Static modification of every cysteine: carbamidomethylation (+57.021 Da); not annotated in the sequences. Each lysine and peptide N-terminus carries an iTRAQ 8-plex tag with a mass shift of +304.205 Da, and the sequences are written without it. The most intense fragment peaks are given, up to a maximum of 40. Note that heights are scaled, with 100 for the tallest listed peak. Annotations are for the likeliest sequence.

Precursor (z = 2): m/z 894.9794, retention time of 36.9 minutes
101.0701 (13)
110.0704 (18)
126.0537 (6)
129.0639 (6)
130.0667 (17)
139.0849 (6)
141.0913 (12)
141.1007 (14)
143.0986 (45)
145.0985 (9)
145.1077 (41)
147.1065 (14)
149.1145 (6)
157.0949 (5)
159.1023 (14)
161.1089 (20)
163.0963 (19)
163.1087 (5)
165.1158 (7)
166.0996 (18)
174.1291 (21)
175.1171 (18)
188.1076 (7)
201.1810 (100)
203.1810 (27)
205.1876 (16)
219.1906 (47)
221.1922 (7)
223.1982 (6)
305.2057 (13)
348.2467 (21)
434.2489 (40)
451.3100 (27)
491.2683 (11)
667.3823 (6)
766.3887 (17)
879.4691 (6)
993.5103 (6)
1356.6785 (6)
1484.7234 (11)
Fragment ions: 451.3100 [y1 +K], 667.3823 [y3 +SE], 434.2489 [b1 +E], 491.2683 [b2 +G], 766.3887 [b4 +FQ], 879.4691 [b5 +L], 993.5103 [b6 +N], 101.0701 [Q immonium], 305.2057 [tag ion]
Peptide call: EGFQLNESEK
Reliability: highly likely, 90%
Elemental formula: C64[13C]14H125N19[15N]2O26
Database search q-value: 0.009
Protein match: Heat shock protein 83 (Gp93, Q9VAY2)
Residues: 591-600
Protein's organism: Drosophila melanogaster
Observed mass: 1787.944 Da
Stretches of unproven order: F3-Q4, S8-E9

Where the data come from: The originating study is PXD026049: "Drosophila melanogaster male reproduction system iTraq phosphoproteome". The sample was taken from Drosophila melanogaster. Experimental condition: material: male reproductive system (testis, accessory gland, ejaculatory duct, ejaculatory bulb); extract: TiO2 phosphopeptide enrichment; mixed conditions: Wolbachia wMel-infected and uninfected males, 3 replicates each. The protease used was trypsin. Fragmentation: HCD; instrument: Q Exactive HF.